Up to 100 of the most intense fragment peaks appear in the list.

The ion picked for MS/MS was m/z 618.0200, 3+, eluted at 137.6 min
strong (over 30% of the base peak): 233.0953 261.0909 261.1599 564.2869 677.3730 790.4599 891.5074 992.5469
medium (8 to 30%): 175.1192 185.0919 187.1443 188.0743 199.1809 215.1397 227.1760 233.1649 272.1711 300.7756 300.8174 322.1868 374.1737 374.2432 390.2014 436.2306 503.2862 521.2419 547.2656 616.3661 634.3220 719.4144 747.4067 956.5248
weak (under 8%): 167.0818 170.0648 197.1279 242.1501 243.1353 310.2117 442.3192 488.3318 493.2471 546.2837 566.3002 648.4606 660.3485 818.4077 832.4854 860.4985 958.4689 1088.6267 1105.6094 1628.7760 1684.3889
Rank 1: MELFLLLTTILQNFR
Confidence in the match: secure, 99%
Modified residues: none | Molecular formula: C87H142N20O22S | Theoretical neutral mass: 1851.0328 Da | Cleavages seen: 13 of 14 | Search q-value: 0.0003 | Order not shown by the fragments: M1-E2
Fragment ions: 175.1192 -> y(1); 322.1868 -> y(2); 436.2306 -> y(3); 564.2869 -> y(4); 677.3730 -> y(5); 790.4599 -> y(6); 891.5074 -> y(7); 992.5469 -> y(8); 261.0909 -> b(2); 374.1737 -> b(3); 521.2419 -> b(4); 634.3220 -> b(5); 747.4067 -> b(6); 860.4985 -> b(7); 547.2656 -> y(4)-NH3; 660.3485 -> y(5)-NH3; 1088.6267 -> y(9)-NH3; 233.0953 -> a(2); 493.2471 -> a(4); 719.4144 -> a(6); 187.1443 -> LT-CO internal; 197.1279 -> LT-H2O internal; 199.1809 -> LL-CO internal; 215.1397 -> LT internal; 227.1760 -> LL internal; 233.1649 -> LF-CO internal; 242.1501 -> LQ internal; 243.1353 -> EL internal; 261.1599 -> LF internal; 374.2432 -> LFL internal; 390.2014 -> ELF internal; 503.2862 -> ELFL internal

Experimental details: The sample was sourced from Rattus norvegicus. Digested with trypsin. The mass spectrometer used was Q Exactive, with HCD as the fragmentation method.